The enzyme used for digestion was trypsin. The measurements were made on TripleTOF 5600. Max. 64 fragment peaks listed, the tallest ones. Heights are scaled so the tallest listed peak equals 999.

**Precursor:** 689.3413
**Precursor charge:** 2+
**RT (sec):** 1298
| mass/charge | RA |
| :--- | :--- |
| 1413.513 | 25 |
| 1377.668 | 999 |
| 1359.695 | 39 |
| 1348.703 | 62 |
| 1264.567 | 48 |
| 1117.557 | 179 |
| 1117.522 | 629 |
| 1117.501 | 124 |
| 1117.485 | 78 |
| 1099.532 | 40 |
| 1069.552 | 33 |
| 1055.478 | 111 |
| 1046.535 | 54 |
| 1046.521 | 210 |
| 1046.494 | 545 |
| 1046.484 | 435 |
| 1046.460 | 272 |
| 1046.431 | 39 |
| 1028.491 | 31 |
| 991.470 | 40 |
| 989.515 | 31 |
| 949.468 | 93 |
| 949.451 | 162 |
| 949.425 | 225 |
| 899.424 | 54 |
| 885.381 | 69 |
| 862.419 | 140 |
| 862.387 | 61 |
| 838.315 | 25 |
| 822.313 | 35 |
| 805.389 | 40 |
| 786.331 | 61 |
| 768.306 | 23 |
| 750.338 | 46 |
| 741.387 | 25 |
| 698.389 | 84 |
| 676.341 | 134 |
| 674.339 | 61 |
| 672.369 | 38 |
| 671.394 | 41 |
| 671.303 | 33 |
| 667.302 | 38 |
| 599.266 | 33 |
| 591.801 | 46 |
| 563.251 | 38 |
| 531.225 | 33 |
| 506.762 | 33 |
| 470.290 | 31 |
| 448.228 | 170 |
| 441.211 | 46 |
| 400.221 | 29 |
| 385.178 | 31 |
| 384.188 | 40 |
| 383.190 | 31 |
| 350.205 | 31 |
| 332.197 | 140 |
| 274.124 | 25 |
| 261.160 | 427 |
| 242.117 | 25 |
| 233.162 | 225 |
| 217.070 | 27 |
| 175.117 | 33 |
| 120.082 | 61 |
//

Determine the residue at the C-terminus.
Arginine (R).

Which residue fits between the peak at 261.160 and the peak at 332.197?
The spacing comes out at 71.037. That corresponds to alanine (A), residue mass 71.037.

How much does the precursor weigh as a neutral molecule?
Taking the proton mass 1.00728 off the m/z and then multiplying by 2 gives 1376.668 Da.

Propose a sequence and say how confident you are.
IFAPSGELDWSR, probability 0.99

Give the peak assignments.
[(175.12, "y1"), (448.23, "y3"), (563.25, "y4"), (676.34, "y5"), (805.39, "y6"), (862.42, "y7"), (949.43, "y8"), (1046.49, "y9"), (1117.52, "y10"), (1264.57, "y11"), (261.16, "b2"), (332.20, "b3"), (1028.49, "y9-H2O"), (1099.53, "y10-H2O"), (233.16, "a2"), (1377.67, "precursor"), (242.12, "internal PSG"), (599.27, "internal PSGELD"), (120.08, "immonium F")]